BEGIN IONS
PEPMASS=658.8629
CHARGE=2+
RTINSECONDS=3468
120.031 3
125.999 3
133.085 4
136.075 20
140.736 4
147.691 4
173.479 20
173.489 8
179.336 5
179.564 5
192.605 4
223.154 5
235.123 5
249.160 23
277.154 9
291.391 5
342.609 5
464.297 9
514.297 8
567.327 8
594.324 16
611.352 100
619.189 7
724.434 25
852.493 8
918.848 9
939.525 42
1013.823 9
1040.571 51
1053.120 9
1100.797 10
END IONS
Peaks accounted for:
imm(Y)	136.075
a2	249.160
b2	277.154
int(PPLR)	464.297
y4	514.297
y5-NH3	594.324
y5	611.352
y6	724.434
y7	852.493
y8	939.525
y9	1040.571
Best match: YLTSQLPPLRE, probability 99%
PTMs: none | Formula: C60H97N15O18 | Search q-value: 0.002 | From protein: Endoplasmic reticulum membrane sensor NFE2L1 (NFE2L1, Q14494) | Observed mass: 1315.711 Da | Order taken from the database: Y1-L2, P8-E11

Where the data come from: Sample source (organism): Homo sapiens. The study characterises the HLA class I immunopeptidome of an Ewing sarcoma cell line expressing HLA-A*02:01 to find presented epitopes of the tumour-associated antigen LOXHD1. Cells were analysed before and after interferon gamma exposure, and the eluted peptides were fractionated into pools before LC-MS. Sample details: run type: fraction series; strain: SK-N-MC expressing HLA-A*02:01; material: cells; health: Ewing sarcoma; treatment: untreated; extract: HLA class I peptides (bb7.2 immunoprecipitation); fraction: 10. Enzyme: none (no digestion step). Acquisition instrument: Orbitrap Fusion.